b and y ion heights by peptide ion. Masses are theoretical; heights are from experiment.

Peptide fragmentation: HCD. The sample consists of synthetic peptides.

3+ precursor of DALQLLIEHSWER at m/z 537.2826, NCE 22
pic 175.119 intensité 1 <y1+>, pic 187.071 intensité 28 <b2+>,
pic 300.155 intensité 19 <b3+>, pic 304.162 intensité 1 <y2+>,
pic 357.670 intensité 2 <y5++>, pic 422.191 intensité 4 <y6++>,
pic 428.214 intensité 8 <b4+>, pic 478.733 intensité 25 <y7++>,
pic 490.241 intensité 1 <y3+>, pic 517.287 intensité 1 <b9++>,
pic 535.275 intensité 39 <y8++>, pic 541.298 intensité 6 <b5+>,
pic 577.273 intensité 2 <y4+>, pic 591.817 intensité 83 <y9++>,
pic 654.382 intensité 3 <b6+>, pic 655.846 intensité 100 <y10++>,
pic 712.388 intensité 82 <y11++>, pic 714.332 intensité 4 <y5+>,
pic 747.907 intensité 1 <y12++>, pic 843.374 intensité 3 <y6+>,
pic 956.458 intensité 3 <y7+>, pic 1069.542 intensité 2 <y8+>

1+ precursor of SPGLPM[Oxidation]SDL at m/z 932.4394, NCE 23
pic 185.092 intensité 1 <b2+>, pic 242.114 intensité 1 <b3+>,
pic 355.198 intensité 2 <b4+>, pic 452.250 intensité 1 <b5+>,
pic 481.196 intensité 1 <y4+>, pic 578.249 intensité 100 <y5+>,
pic 599.286 intensité 4 <b6+>, pic 686.318 intensité 3 <b7+>,
pic 691.333 intensité 3 <y6+>, pic 748.355 intensité 4 <y7+>,
pic 801.345 intensité 7 <b8+>, pic 845.407 intensité 4 <y8+>

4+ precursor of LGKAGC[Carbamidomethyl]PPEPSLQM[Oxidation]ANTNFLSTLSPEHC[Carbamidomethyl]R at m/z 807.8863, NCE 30
pic 171.113 intensité 15 <b2+>, pic 175.119 intensité 34 <y1+>,
pic 236.608 intensité 7 <y3++>, pic 299.208 intensité 10 <b3+>,
pic 335.150 intensité 12 <y2+>, pic 342.679 intensité 13 <b7++>,
pic 349.656 intensité 15 <y5++>, pic 393.172 intensité 23 <y6++>,
pic 472.209 intensité 30 <y3+>, pic 543.753 intensité 14 <y9++>,
pic 587.297 intensité 58 <b6+>, pic 600.296 intensité 9 <y10++>,
pic 601.251 intensité 11 <y4+>, pic 684.350 intensité 15 <b7+>,
pic 698.304 intensité 88 <y5+>, pic 785.336 intensité 100 <y6+>,
pic 834.398 intensité 9 <b16++>, pic 838.396 intensité 10 <y14++>,
pic 873.915 intensité 18 <y15++>, pic 898.420 intensité 36 <y7+>,
pic 910.445 intensité 53 <b9+>, pic 941.943 intensité 10 <b18++>,
pic 947.433 intensité 18 <y16++>, pic 999.468 intensité 37 <y8+>,
pic 1007.498 intensité 8 <b10+>, pic 1015.477 intensité 20 <b19++>,
pic 1086.500 intensité 79 <y9+>, pic 1094.530 intensité 19 <b11+>,
pic 1111.520 intensité 11 <y19++>, pic 1160.047 intensité 9 <y20++>,
pic 1199.584 intensité 22 <y10+>, pic 1346.652 intensité 17 <y11+>

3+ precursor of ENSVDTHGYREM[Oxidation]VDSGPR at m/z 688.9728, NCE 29
pic 175.119 intensité 7 <y1+>, pic 244.093 intensité 20 <b2+>,
pic 331.125 intensité 11 <b3+>, pic 416.225 intensité 67 <y4+>,
pic 531.252 intensité 13 <y5+>, pic 613.285 intensité 8 <y10++>,
pic 641.796 intensité 66 <y11++>, pic 710.325 intensité 42 <y12++>,
pic 760.849 intensité 50 <y13++>, pic 818.363 intensité 100 <y14++>,
pic 825.347 intensité 14 <b14++>, pic 867.897 intensité 49 <y15++>,
pic 911.413 intensité 58 <y16++>

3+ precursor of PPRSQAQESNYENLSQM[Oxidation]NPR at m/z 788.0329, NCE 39
pic 175.119 intensité 30 <y1+>, pic 272.172 intensité 81 <y2+>,
pic 283.656 intensité 9 <b5++>, pic 319.174 intensité 13 <b6++>,
pic 331.158 intensité 4 <y5++>, pic 351.214 intensité 15 <b3+>,
pic 383.204 intensité 50 <b7++>, pic 386.215 intensité 36 <y3+>,
pic 438.246 intensité 9 <b4+>, pic 447.725 intensité 59 <b8++>,
pic 491.241 intensité 42 <b9++>, pic 533.250 intensité 26 <y4+>,
pic 548.263 intensité 71 <b10++>, pic 566.305 intensité 32 <b5+>,
pic 629.794 intensité 18 <b11++>, pic 637.342 intensité 53 <b6+>,
pic 661.309 intensité 23 <y5+>, pic 694.315 intensité 26 <b12++>,
pic 748.341 intensité 100 <y6+>, pic 751.337 intensité 16 <b13++>,
pic 765.400 intensité 57 <b7+>, pic 861.425 intensité 28 <y7+>,
pic 894.443 intensité 66 <b8+>, pic 975.468 intensité 36 <y8+>,
pic 981.475 intensité 21 <b9+>, pic 1095.518 intensité 61 <b10+>,
pic 1104.510 intensité 16 <y9+>, pic 1258.581 intensité 7 <b11+>,
pic 1387.624 intensité 13 <b12+>, pic 1501.667 intensité 6 <b13+>

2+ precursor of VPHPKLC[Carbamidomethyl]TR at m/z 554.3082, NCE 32
pic 175.119 intensité 4 <y1+>, pic 197.128 intensité 4 <b2+>,
pic 334.187 intensité 29 <b3+>, pic 387.718 intensité 29 <y6++>,
pic 436.197 intensité 2 <y3+>, pic 456.248 intensité 79 <y7++>,
pic 467.252 intensité 5 <b8++>, pic 504.774 intensité 25 <y8++>,
pic 549.281 intensité 6 <y4+>, pic 677.376 intensité 13 <y5+>,
pic 774.429 intensité 100 <y6+>, pic 911.488 intensité 19 <y7+>,
pic 1008.541 intensité 2 <y8+>

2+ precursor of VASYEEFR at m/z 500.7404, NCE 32
pic 171.113 intensité 33 <b2+>, pic 175.119 intensité 11 <y1+>,
pic 258.145 intensité 5 <b3+>, pic 322.187 intensité 10 <y2+>,
pic 372.172 intensité 3 <y5++>, pic 415.688 intensité 1 <y6++>,
pic 451.230 intensité 15 <y3+>, pic 580.273 intensité 34 <y4+>,
pic 743.336 intensité 22 <y5+>, pic 830.368 intensité 100 <y6+>,
pic 901.405 intensité 43 <y7+>

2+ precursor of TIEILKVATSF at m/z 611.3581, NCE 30
pic 166.086 intensité 52 <y1+>, pic 215.139 intensité 100 <b2+>,
pic 253.118 intensité 38 <y2+>, pic 344.182 intensité 59 <b3+>,
pic 354.166 intensité 7 <y3+>, pic 425.203 intensité 2 <y4+>,
pic 457.266 intensité 17 <b4+>, pic 524.271 intensité 4 <y5+>,
pic 570.350 intensité 5 <b5+>, pic 652.366 intensité 26 <y6+>,
pic 698.445 intensité 1 <b6+>, pic 765.451 intensité 32 <y7+>,
pic 797.513 intensité 5 <b7+>, pic 868.550 intensité 6 <b8+>,
pic 878.535 intensité 21 <y8+>, pic 969.598 intensité 4 <b9+>,
pic 1007.577 intensité 58 <y9+>, pic 1056.630 intensité 1 <b10+>